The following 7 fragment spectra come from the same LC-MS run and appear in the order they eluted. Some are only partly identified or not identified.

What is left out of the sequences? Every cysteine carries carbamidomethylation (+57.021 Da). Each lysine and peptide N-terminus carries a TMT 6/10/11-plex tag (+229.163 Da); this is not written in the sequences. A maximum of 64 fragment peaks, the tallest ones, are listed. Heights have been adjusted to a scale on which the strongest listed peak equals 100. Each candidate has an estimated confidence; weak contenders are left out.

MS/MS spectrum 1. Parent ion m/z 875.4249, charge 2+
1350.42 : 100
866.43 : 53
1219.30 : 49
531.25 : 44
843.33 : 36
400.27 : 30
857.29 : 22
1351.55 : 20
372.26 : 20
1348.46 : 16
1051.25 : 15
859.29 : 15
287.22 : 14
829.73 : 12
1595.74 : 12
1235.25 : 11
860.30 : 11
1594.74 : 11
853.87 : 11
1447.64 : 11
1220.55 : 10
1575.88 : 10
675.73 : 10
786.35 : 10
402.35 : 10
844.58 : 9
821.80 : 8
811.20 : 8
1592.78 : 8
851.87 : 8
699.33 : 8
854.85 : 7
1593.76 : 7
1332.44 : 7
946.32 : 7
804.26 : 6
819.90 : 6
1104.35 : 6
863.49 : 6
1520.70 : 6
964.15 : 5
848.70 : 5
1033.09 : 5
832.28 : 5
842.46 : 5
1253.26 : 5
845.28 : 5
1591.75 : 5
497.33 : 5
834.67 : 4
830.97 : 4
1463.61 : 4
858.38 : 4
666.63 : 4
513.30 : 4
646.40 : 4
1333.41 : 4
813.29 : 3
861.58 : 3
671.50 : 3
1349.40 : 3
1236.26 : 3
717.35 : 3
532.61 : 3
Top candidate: GLPW[+15.9949]SCSADEVQR
Posterior probability: 70%
Marked peaks:
1350.42 : 100 = y11
866.43 : 53 = p-H2O++
1219.30 : 49 = b9
531.25 : 44 = y4
843.33 : 36 = n/a
400.27 : 30 = b2
857.29 : 22 = n/a
1351.55 : 20 = y11 13C
372.26 : 20 = a2
1348.46 : 16 = b10
1051.25 : 15 = y9
859.29 : 15 = n/a
287.22 : 14 = b1
829.73 : 12 = n/a
1595.74 : 12 = n/a
1235.25 : 11 = n/a
860.30 : 11 = n/a
1594.74 : 11 = n/a
853.87 : 11 = n/a
1447.64 : 11 = b11
1220.55 : 10 = n/a
1575.88 : 10 = b12
675.73 : 10 = y11++
786.35 : 10 = b5
402.35 : 10 = y3
844.58 : 9 = n/a
821.80 : 8 = n/a
811.20 : 8 = n/a
1592.78 : 8 = n/a
851.87 : 8 = n/a
699.33 : 8 = n/a
854.85 : 7 = n/a
1593.76 : 7 = n/a
1332.44 : 7 = y11-H2O
946.32 : 7 = n/a
804.26 : 6 = y7
819.90 : 6 = n/a
1104.35 : 6 = b8
863.49 : 6 = n/a
1520.70 : 6 = n/a
964.15 : 5 = n/a
848.70 : 5 = n/a
1033.09 : 5 = n/a
832.28 : 5 = n/a
842.46 : 5 = n/a
1253.26 : 5 = n/a
845.28 : 5 = n/a
1591.75 : 5 = n/a
497.33 : 5 = b3
834.67 : 4 = n/a
830.97 : 4 = n/a
1463.61 : 4 = y12
858.38 : 4 = n/a
666.63 : 4 = n/a
513.30 : 4 = y4-H2O
646.40 : 4 = y5
1333.41 : 4 = n/a
813.29 : 3 = n/a
861.58 : 3 = n/a
671.50 : 3 = a4
1349.40 : 3 = b10 13C
1236.26 : 3 = n/a
717.35 : 3 = y6
532.61 : 3 = n/a

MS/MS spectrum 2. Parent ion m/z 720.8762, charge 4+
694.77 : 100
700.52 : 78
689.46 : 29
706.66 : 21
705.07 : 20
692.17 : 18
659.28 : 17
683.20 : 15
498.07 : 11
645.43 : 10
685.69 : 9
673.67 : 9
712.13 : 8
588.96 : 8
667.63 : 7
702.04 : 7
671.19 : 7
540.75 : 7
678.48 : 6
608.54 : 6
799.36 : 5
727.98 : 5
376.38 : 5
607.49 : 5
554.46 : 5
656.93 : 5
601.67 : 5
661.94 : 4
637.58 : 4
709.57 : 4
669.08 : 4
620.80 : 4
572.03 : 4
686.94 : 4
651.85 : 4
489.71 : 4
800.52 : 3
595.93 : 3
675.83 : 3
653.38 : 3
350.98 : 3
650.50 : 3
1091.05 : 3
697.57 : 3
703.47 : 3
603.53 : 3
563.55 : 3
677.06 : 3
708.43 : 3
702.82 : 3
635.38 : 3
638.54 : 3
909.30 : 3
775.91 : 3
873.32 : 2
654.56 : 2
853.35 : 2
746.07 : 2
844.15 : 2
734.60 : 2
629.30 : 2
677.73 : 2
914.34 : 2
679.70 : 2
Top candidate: KYEDICPSTHNM[+31.9898]DVPNIK
Posterior probability: 85%
Chemical formula: C116[13C]12H205N28[15N]3O39S2
Matched intensity: 43%
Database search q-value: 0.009
Marked peaks:
694.77 : 100 = b13+++
700.52 : 78 = y4
689.46 : 29 = n/a
706.66 : 21 = y10-H2O++
705.07 : 20 = n/a
692.17 : 18 = n/a
659.28 : 17 = n/a
683.20 : 15 = b7++
498.07 : 11 = b4++
645.43 : 10 = n/a
685.69 : 9 = n/a
673.67 : 9 = n/a
712.13 : 8 = n/a
588.96 : 8 = n/a
667.63 : 7 = n/a
702.04 : 7 = n/a
671.19 : 7 = n/a
540.75 : 7 = n/a
678.48 : 6 = n/a
608.54 : 6 = n/a
799.36 : 5 = n/a
727.98 : 5 = n/a
376.38 : 5 = y1
607.49 : 5 = n/a
554.46 : 5 = n/a
656.93 : 5 = n/a
601.67 : 5 = n/a
661.94 : 4 = n/a
637.58 : 4 = n/a
709.57 : 4 = n/a
669.08 : 4 = n/a
620.80 : 4 = n/a
572.03 : 4 = n/a
686.94 : 4 = n/a
651.85 : 4 = n/a
489.71 : 4 = n/a
800.52 : 3 = n/a
595.93 : 3 = n/a
675.83 : 3 = n/a
653.38 : 3 = n/a
350.98 : 3 = n/a
650.50 : 3 = n/a
1091.05 : 3 = n/a
697.57 : 3 = n/a
703.47 : 3 = n/a
603.53 : 3 = y3
563.55 : 3 = n/a
677.06 : 3 = n/a
708.43 : 3 = n/a
702.82 : 3 = n/a
635.38 : 3 = n/a
638.54 : 3 = n/a
909.30 : 3 = n/a
775.91 : 3 = n/a
873.32 : 2 = n/a
654.56 : 2 = n/a
853.35 : 2 = n/a
746.07 : 2 = n/a
844.15 : 2 = n/a
734.60 : 2 = n/a
629.30 : 2 = n/a
677.73 : 2 = n/a
914.34 : 2 = n/a
679.70 : 2 = n/a

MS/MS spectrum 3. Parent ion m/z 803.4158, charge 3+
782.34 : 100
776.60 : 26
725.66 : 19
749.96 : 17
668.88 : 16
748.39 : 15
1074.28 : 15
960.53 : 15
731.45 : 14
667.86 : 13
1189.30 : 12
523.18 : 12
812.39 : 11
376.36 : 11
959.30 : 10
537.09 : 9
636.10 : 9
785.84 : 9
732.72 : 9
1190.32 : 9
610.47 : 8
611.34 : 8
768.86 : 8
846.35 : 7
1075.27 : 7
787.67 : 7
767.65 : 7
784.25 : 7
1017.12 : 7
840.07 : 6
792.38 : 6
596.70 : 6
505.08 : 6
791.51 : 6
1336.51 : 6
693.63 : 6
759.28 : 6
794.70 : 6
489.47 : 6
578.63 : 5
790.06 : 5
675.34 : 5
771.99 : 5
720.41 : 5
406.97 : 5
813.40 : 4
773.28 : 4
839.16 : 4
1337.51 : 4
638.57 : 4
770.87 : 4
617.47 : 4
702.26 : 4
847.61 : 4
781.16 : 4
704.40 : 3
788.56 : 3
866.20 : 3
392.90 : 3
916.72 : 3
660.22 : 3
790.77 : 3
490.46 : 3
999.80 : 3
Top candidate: M[+15.9949]ALNHPYFN[+0.9840]DLDNQIK
Posterior probability: 98%
Chemical formula: C102[13C]8H168N24[15N]2O32S
Matched intensity: 52%
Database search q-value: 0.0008
Protein: Cyclin-dependent kinase 1 (CDK1, P06493)
Protein positions: 280-295
Taxon: Homo sapiens
Marked peaks:
782.34 : 100 = b11++
776.60 : 26 = n/a
725.66 : 19 = b10++
749.96 : 17 = n/a
668.88 : 16 = y9++
748.39 : 15 = n/a
1074.28 : 15 = y7
960.53 : 15 = b14++
731.45 : 14 = y4
667.86 : 13 = b9++
1189.30 : 12 = y8
523.18 : 12 = n/a
812.39 : 11 = b5
376.36 : 11 = y1
959.30 : 10 = y6
537.09 : 9 = b7++
636.10 : 9 = n/a
785.84 : 9 = n/a
732.72 : 9 = n/a
1190.32 : 9 = y8 13C
610.47 : 8 = b8++
611.34 : 8 = n/a
768.86 : 8 = n/a
846.35 : 7 = y5
1075.27 : 7 = y7 13C
787.67 : 7 = n/a
767.65 : 7 = n/a
784.25 : 7 = n/a
1017.12 : 7 = n/a
840.07 : 6 = n/a
792.38 : 6 = n/a
596.70 : 6 = n/a
505.08 : 6 = n/a
791.51 : 6 = n/a
1336.51 : 6 = y9
693.63 : 6 = n/a
759.28 : 6 = n/a
794.70 : 6 = n/a
489.47 : 6 = n/a
578.63 : 5 = n/a
790.06 : 5 = n/a
675.34 : 5 = b4
771.99 : 5 = n/a
720.41 : 5 = n/a
406.97 : 5 = n/a
813.40 : 4 = b5 13C
773.28 : 4 = n/a
839.16 : 4 = n/a
1337.51 : 4 = y9 13C
638.57 : 4 = n/a
770.87 : 4 = n/a
617.47 : 4 = y3
702.26 : 4 = n/a
847.61 : 4 = n/a
781.16 : 4 = n/a
704.40 : 3 = n/a
788.56 : 3 = n/a
866.20 : 3 = n/a
392.90 : 3 = n/a
916.72 : 3 = n/a
660.22 : 3 = n/a
790.77 : 3 = n/a
490.46 : 3 = n/a
999.80 : 3 = n/a

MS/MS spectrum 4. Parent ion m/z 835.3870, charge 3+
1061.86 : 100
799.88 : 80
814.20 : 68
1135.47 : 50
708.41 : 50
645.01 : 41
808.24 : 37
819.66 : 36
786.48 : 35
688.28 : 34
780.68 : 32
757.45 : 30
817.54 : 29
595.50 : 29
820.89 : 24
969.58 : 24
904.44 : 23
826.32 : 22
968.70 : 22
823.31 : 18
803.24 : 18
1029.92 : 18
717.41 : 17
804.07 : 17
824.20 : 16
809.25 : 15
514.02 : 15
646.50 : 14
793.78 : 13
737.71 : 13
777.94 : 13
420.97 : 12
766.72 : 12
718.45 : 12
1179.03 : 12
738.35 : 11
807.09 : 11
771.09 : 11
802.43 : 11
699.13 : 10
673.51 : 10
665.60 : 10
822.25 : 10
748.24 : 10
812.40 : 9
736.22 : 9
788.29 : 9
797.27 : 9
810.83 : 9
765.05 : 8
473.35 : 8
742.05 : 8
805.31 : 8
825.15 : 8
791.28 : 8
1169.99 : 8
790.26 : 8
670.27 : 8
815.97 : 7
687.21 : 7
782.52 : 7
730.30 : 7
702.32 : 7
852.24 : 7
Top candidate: RAFVHWYVGEGM[+15.9949]EEGEFSE
Posterior probability: 99%
Chemical formula: C110[13C]4H159N26[15N]O35S
Matched intensity: 37%
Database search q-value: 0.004
Specificity: one end was not made by the enzyme
Marked peaks:
1061.86 : 100 = b16++
799.88 : 80 = n/a
814.20 : 68 = n/a
1135.47 : 50 = b17++
708.41 : 50 = b16+++
645.01 : 41 = b8++
808.24 : 37 = n/a
819.66 : 36 = n/a
786.48 : 35 = b18+++
688.28 : 34 = n/a
780.68 : 32 = n/a
757.45 : 30 = b17+++ or b11-H2O++
817.54 : 29 = n/a
595.50 : 29 = b7++
820.89 : 24 = n/a
969.58 : 24 = n/a
904.44 : 23 = b13++
826.32 : 22 = y7
968.70 : 22 = n/a
823.31 : 18 = n/a
803.24 : 18 = n/a
1029.92 : 18 = n/a
717.41 : 17 = n/a
804.07 : 17 = n/a
824.20 : 16 = n/a
809.25 : 15 = n/a
514.02 : 15 = b6++
646.50 : 14 = n/a
793.78 : 13 = n/a
737.71 : 13 = n/a
777.94 : 13 = n/a
420.97 : 12 = b5++
766.72 : 12 = b11++
718.45 : 12 = n/a
1179.03 : 12 = b18++
738.35 : 11 = b10++
807.09 : 11 = n/a
771.09 : 11 = n/a
802.43 : 11 = n/a
699.13 : 10 = n/a
673.51 : 10 = b9++
665.60 : 10 = n/a
822.25 : 10 = n/a
748.24 : 10 = n/a
812.40 : 9 = n/a
736.22 : 9 = n/a
788.29 : 9 = n/a
797.27 : 9 = n/a
810.83 : 9 = n/a
765.05 : 8 = n/a
473.35 : 8 = n/a
742.05 : 8 = n/a
805.31 : 8 = n/a
825.15 : 8 = n/a
791.28 : 8 = n/a
1169.99 : 8 = b18-H2O++
790.26 : 8 = n/a
670.27 : 8 = n/a
815.97 : 7 = n/a
687.21 : 7 = n/a
782.52 : 7 = n/a
730.30 : 7 = n/a
702.32 : 7 = n/a
852.24 : 7 = n/a

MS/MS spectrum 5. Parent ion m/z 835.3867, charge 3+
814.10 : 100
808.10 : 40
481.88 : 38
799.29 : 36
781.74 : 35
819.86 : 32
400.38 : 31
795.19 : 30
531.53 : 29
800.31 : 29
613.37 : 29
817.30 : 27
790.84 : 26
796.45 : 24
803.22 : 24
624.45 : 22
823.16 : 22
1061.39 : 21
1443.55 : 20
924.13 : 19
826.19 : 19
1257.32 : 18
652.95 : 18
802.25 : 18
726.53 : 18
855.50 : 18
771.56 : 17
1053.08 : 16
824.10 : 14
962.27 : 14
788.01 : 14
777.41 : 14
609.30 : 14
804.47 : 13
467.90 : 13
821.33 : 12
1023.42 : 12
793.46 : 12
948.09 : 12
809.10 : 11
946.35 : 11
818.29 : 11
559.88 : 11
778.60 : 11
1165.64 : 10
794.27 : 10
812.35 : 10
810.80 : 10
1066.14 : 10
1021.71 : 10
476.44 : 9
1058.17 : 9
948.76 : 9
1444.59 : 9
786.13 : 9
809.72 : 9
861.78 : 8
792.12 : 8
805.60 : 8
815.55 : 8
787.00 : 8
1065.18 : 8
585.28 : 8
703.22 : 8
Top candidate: FVHWYVGEGM[+15.9949]EEGEFSEAR
Posterior probability: 99%
Chemical formula: C110[13C]4H159N26[15N]O35S
Matched intensity: 38%
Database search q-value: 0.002
Specificity: one end was not made by the enzyme
Marked peaks:
814.10 : 100 = n/a
808.10 : 40 = n/a
481.88 : 38 = b5++
799.29 : 36 = b4
781.74 : 35 = b11-H2O++
819.86 : 32 = n/a
400.38 : 31 = b4++
795.19 : 30 = y7
531.53 : 29 = n/a
800.31 : 29 = n/a
613.37 : 29 = n/a
817.30 : 27 = n/a
790.84 : 26 = b11++
796.45 : 24 = n/a
803.22 : 24 = n/a
624.45 : 22 = b8++
823.16 : 22 = n/a
1061.39 : 21 = b6
1443.55 : 20 = y13
924.13 : 19 = y8
826.19 : 19 = n/a
1257.32 : 18 = y11
652.95 : 18 = b9++
802.25 : 18 = n/a
726.53 : 18 = b10++
855.50 : 18 = b12++
771.56 : 17 = n/a
1053.08 : 16 = n/a
824.10 : 14 = n/a
962.27 : 14 = b5
788.01 : 14 = n/a
777.41 : 14 = n/a
609.30 : 14 = n/a
804.47 : 13 = n/a
467.90 : 13 = n/a
821.33 : 12 = n/a
1023.42 : 12 = n/a
793.46 : 12 = n/a
948.09 : 12 = n/a
809.10 : 11 = n/a
946.35 : 11 = y16++
818.29 : 11 = n/a
559.88 : 11 = b7++
778.60 : 11 = n/a
1165.64 : 10 = b18++
794.27 : 10 = n/a
812.35 : 10 = n/a
810.80 : 10 = n/a
1066.14 : 10 = n/a
1021.71 : 10 = b15++
476.44 : 9 = n/a
1058.17 : 9 = n/a
948.76 : 9 = b14++
1444.59 : 9 = y13 13C
786.13 : 9 = n/a
809.72 : 9 = n/a
861.78 : 8 = n/a
792.12 : 8 = n/a
805.60 : 8 = n/a
815.55 : 8 = n/a
787.00 : 8 = n/a
1065.18 : 8 = b16++
585.28 : 8 = a3
703.22 : 8 = n/a

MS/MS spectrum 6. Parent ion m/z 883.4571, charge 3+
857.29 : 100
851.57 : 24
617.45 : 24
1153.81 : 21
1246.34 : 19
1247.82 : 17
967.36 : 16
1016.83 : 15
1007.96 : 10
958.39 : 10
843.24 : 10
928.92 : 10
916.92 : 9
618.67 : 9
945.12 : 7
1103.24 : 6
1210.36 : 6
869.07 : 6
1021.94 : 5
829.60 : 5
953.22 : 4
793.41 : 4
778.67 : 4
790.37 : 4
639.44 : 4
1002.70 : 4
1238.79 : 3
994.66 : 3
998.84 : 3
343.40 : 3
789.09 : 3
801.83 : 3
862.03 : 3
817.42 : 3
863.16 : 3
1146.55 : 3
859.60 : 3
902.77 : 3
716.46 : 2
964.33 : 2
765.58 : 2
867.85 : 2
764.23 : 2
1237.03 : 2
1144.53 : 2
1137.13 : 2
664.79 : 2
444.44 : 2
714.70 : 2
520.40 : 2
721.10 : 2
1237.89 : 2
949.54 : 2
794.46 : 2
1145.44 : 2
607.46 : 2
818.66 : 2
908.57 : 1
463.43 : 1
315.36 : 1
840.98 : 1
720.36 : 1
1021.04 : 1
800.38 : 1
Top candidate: unidentified

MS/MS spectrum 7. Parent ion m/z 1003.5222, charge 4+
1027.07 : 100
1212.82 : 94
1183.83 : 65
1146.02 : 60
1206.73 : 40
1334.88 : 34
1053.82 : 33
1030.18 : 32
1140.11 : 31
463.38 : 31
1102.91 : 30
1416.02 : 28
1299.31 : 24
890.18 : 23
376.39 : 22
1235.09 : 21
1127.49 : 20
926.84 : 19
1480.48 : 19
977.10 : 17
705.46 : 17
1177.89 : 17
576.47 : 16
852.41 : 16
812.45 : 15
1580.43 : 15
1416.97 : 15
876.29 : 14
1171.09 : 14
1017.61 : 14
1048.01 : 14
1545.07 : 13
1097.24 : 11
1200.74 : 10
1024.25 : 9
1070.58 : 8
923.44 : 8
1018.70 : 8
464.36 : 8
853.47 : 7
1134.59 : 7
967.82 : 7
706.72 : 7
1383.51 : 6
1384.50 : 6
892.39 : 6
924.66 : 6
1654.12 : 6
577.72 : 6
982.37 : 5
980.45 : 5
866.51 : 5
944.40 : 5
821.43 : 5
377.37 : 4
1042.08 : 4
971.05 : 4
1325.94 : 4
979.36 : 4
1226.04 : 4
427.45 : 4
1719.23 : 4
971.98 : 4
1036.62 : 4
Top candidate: YLSEVASGDN[+0.9840]KQTTVSNSQQAYQEAFEISK
Posterior probability: 75%
Next best: YLSEVASGDNKQ[+0.9840]TTVSNSQQAYQEAFEISK 5%
Localization is not certain.
Marked peaks, taking the likeliest candidate:
1027.07 : 100 = b15++
1212.82 : 94 = n/a
1183.83 : 65 = n/a
1146.02 : 60 = n/a
1206.73 : 40 = n/a
1334.88 : 34 = b21++
1053.82 : 33 = n/a
1030.18 : 32 = n/a
1140.11 : 31 = n/a
463.38 : 31 = y2
1102.91 : 30 = n/a
1416.02 : 28 = n/a
1299.31 : 24 = b20++
890.18 : 23 = n/a
376.39 : 22 = y1
1235.09 : 21 = b19++
1127.49 : 20 = b17++
926.84 : 19 = n/a
1480.48 : 19 = b23++
977.10 : 17 = n/a
705.46 : 17 = y4
1177.89 : 17 = n/a
576.47 : 16 = y3
852.41 : 16 = n/a
812.45 : 15 = b11++
1580.43 : 15 = b25++
1416.97 : 15 = n/a
876.29 : 14 = n/a
1171.09 : 14 = b18++
1017.61 : 14 = n/a
1048.01 : 14 = n/a
1545.07 : 13 = b24++
1097.24 : 11 = y26+++
1200.74 : 10 = n/a
1024.25 : 9 = n/a
1070.58 : 8 = b16++
923.44 : 8 = n/a
1018.70 : 8 = n/a
464.36 : 8 = y2 13C
853.47 : 7 = n/a
1134.59 : 7 = n/a
967.82 : 7 = n/a
706.72 : 7 = n/a
1383.51 : 6 = n/a
1384.50 : 6 = n/a
892.39 : 6 = n/a
924.66 : 6 = n/a
1654.12 : 6 = b26++
577.72 : 6 = n/a
982.37 : 5 = n/a
980.45 : 5 = n/a
866.51 : 5 = n/a
944.40 : 5 = n/a
821.43 : 5 = b5
377.37 : 4 = y1 13C
1042.08 : 4 = n/a
971.05 : 4 = y15-H2O++
1325.94 : 4 = n/a
979.36 : 4 = n/a
1226.04 : 4 = n/a
427.45 : 4 = n/a
1719.23 : 4 = n/a
971.98 : 4 = n/a
1036.62 : 4 = b8

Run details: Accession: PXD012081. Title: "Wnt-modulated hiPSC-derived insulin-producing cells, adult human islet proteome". The sample derives from Homo sapiens. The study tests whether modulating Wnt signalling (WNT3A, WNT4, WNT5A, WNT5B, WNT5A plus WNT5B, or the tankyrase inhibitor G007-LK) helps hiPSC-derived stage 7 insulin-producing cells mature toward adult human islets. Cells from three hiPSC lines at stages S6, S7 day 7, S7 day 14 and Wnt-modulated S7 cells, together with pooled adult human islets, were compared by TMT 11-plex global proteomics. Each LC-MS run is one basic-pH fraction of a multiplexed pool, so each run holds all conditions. Recorded for this sample: run type: fraction series; material: hiPSC-derived pancreatic endocrine cells and adult pancreatic islets (mixed in TMT pool); extract: basic pH reversed-phase peptide fraction. Protein digestion was performed with trypsin. MS/MS on Orbitrap Fusion, fragmentation by CID. MS2 resolution: low (0.5 m/z tolerance).